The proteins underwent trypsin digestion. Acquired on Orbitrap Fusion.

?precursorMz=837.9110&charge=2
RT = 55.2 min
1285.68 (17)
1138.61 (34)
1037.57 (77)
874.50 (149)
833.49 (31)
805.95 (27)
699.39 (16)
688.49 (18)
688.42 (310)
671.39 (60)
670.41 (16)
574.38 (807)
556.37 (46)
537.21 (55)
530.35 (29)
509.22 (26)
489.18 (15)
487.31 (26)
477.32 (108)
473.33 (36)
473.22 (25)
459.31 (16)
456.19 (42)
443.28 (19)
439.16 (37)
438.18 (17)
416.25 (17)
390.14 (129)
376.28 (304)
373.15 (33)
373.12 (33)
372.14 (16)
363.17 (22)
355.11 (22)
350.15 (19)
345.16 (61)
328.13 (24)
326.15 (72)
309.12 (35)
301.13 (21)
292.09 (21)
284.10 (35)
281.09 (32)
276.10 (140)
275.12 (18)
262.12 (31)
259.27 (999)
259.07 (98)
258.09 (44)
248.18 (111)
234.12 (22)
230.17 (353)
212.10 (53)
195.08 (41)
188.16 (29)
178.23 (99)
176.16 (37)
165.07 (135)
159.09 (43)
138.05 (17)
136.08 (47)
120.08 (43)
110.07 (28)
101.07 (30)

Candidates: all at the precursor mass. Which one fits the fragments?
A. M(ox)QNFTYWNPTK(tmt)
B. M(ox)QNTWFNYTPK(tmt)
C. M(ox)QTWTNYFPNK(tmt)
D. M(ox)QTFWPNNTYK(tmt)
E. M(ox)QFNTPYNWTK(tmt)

A, M(ox)QNFTYWNPTK(tmt). Counting the matched b and y ions gives 11 for A, 6 for B, 2 for C, 2 for D and 6 for E.

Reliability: 0.99
Identified fragments:
ion	m/z
y1	376.28
y2	477.32
y3	574.38
y4	688.42
y5	874.50
y6	1037.57
y7	1138.61
y8	1285.68
b2	276.10
b3	390.14
b4	537.21
y2-H2O	459.31
y3-H2O	556.37
y4-H2O	670.41
y4-NH3	671.39
b2-CH4SO	212.10
b2-H2O	258.09
b2-NH3	259.07
b3-CH4SO	326.15
b3-H2O	372.14
b3-NH3	373.12
b4-CH4SO	473.22
a4	509.22
internal NF-CO	234.12
internal NF	262.12
internal WN	301.13
internal NFT-H2O	345.16
internal YW	350.15
internal NFT	363.17
Q immonium	101.07
F immonium	120.08
Y immonium	136.08
W immonium	159.09
cleaved tag	230.17